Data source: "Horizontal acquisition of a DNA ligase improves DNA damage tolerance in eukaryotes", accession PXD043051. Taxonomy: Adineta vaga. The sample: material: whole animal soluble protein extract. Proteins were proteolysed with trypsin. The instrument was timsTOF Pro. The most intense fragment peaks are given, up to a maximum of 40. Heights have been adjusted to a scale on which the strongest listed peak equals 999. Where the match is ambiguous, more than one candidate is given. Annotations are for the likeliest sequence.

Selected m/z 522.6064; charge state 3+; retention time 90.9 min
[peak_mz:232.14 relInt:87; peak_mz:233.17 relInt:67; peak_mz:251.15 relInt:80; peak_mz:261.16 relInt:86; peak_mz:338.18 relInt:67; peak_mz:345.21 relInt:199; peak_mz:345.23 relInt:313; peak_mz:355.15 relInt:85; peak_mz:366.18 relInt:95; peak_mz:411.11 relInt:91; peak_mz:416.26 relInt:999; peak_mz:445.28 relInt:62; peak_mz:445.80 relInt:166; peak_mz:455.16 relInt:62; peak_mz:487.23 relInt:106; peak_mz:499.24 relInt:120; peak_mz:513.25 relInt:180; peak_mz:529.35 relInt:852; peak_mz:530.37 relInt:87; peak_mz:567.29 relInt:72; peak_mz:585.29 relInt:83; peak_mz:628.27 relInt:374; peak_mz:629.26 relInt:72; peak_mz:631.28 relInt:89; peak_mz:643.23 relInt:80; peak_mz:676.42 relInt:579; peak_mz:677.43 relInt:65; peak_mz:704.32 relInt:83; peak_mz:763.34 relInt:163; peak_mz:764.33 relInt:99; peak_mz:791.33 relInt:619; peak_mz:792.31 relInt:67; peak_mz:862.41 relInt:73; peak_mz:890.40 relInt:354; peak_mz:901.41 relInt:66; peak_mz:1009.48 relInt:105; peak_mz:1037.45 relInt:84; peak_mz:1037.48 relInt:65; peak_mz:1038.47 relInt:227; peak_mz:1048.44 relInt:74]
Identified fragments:
- y2+, 232.14
- y3+, 345.23
- y4+, 416.26
- y5+, 529.35
- y6+, 676.42
- b4+, 513.25
- b5+, 628.27
- b6+, 791.33
- b7+, 890.40
- b8+, 1037.48
- a6+, 763.34
- a7+, 862.41
- a8+, 1009.48
- int. FL-CO, 233.17
- int. LH, 251.15
- int. FL, 261.16
- int. LHD, 366.18
- int. FLAI, 445.28
Candidates, best first:
* DFLHDYVFLAIGR: confident
Modifications: none
Formula: C75H108N18O19
Precursor error: -4.1 ppm
Explained intensity: 71%
Bonds covered: 8 of 12
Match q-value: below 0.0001
Measured neutral mass: 1564.797 Da
Order taken from the database: D1-H4, G12-R13